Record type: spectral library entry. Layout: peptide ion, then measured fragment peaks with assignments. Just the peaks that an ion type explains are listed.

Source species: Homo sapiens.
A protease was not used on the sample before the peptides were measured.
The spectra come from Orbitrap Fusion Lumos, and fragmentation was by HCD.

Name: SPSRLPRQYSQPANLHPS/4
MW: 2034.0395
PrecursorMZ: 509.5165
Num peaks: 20
136.0755 16 imm Y
157.0969 4 a2
203.1024 16 y2
251.1496 4 LH internal
340.1604 9 y3
365.1927 20 NLH internal
368.1918 18 y7^2+
428.2248 5 b4
436.2297 5 ANLH internal
461.7646 4 b8^2+
533.2821 18 PANLH internal
543.2946 14 b9^2+
567.2874 26 y5
577.8064 33 b10-18^2+
586.8119 46 b10^2+
638.3221 11 y6
642.3282 7 b11-17^2+
650.8405 100 b11^2+
726.3732 4 b13-17^2+
735.3776 32 y7
Estimated confidence: very high

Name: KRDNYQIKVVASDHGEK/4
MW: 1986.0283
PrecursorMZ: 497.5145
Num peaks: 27
129.1021 63 y1-18
130.0861 11 y1-17
147.1127 14 y1
235.6208 25 y4^2+
333.1766 19 y3
394.6872 14 b6-17^2+
403.2001 13 b6^2+
459.7429 13 b7^2+
470.2348 23 y4
493.0114 39 precursor-18^4+
493.2581 100 precursor-17^4+
493.5099 84 precursor-17^4+ iso1
523.7900 23 b8^2+
535.2859 14 y10^2+
571.2976 11 b15^3+
573.3235 21 b9^2+
585.2593 12 y5
591.8261 11 y11^2+
614.3090 16 b16^3+
620.3181 28 y16^3+
672.2928 25 y6
743.3314 46 y7
759.4064 21 b13^2+
759.9069 21 b13^2+ iso1
805.3950 19 b6
842.4000 24 y8
918.4768 17 b7
Estimated confidence: very high

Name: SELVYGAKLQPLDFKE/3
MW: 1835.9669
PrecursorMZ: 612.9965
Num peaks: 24
136.0755 7 imm Y
185.1646 22 LV-28 internal
189.0867 38 a2
213.1595 10 LV internal
217.0815 100 b2
276.1546 18 y2
276.1702 12 FK internal
326.1704 8 y5^2+
330.1652 70 b3
401.2387 8 a4
423.2233 26 y3
429.2337 12 b4
473.2392 6 PLDF internal
538.2501 11 y4
601.3344 14 PLDFK internal
623.3447 23 y11^2+
704.8764 84 y12^2+
748.3867 53 y6
754.4105 36 y13^2+
810.9528 24 y14^2+
811.4545 27 y14^2+ iso1
859.4203 9 y7-17
989.5292 13 y8
1245.6824 6 y11
Estimated confidence: very high